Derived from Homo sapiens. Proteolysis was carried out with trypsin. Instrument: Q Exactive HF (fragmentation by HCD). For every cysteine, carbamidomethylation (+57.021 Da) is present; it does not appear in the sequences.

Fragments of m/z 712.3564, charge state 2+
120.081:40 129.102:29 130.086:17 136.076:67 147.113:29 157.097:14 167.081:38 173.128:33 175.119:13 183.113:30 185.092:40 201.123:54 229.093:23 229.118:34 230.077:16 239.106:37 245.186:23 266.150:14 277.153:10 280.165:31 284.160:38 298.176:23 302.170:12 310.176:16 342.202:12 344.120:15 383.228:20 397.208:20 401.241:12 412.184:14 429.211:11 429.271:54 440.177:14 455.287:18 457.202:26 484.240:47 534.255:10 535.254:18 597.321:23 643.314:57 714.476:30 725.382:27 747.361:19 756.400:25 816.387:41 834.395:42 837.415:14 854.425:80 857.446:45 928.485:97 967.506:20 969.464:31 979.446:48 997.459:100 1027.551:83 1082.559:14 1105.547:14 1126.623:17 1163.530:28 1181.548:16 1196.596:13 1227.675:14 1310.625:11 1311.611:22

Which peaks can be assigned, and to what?
129.10 [y1-H2O], 130.09 [y1-NH3], 136.08 [Imm-Y], 147.11 [y1], 201.12 [a2], 229.12 [b2], 310.18 [y2], 344.12 [internal-DNN], 397.21 [y3], 429.21 [a4], 440.18 [b4-NH3], 457.20 [b4], 484.24 [y4], 597.32 [y5], 725.38 [y6], 854.43 [y7], 967.51 [y8], 1310.63 [y11]

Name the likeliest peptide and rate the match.
IDNNIEQISSYK (99%)